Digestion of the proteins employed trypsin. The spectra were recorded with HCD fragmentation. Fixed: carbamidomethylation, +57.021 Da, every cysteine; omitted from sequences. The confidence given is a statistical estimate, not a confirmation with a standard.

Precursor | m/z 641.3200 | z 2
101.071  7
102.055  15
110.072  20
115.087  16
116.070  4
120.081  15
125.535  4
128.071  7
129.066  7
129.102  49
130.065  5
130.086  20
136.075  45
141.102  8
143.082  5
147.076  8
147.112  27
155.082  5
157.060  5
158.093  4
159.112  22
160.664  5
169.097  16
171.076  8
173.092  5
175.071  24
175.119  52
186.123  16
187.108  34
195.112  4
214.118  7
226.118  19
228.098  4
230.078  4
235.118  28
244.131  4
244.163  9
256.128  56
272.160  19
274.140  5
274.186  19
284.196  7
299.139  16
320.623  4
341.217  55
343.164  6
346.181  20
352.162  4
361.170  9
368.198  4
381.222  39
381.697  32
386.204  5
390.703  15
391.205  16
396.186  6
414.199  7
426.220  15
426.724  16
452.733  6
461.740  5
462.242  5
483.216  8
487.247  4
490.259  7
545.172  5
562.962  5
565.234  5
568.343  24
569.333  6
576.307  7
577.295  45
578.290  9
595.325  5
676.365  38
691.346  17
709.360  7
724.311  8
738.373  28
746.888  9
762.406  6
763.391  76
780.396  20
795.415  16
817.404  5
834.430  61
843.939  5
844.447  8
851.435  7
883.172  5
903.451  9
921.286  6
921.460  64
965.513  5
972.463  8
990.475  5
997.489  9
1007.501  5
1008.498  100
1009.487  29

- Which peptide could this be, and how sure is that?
  SSVSSASVSSQ[+0.9840]VR
Confidence: firm
Lower-ranked matches: nothing close

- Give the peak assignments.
  147.076,a2
157.060,b2-H2O
158.093,y1-NH3
175.071,b2
175.119,y1
256.128,b3-H2O
274.140,b3
274.186,y2
343.164,b4-H2O
361.170,b4
386.204,y3-NH3
490.259,y4
577.295,y5
676.365,y6
763.391,y7
817.404,y8-NH3
834.430,y8
903.451,y9-H2O
921.460,y9
990.475,y10-H2O
1008.498,y10

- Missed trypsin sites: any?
  There are none.

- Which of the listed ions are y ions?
  y1, y2, y4, y5, y6, y7, y8, y9 and y10.

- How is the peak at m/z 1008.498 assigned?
  Assignment for m/z 1008.498: y10, i.e. the last 10 residues (SSASVSSQVR), charge 1+.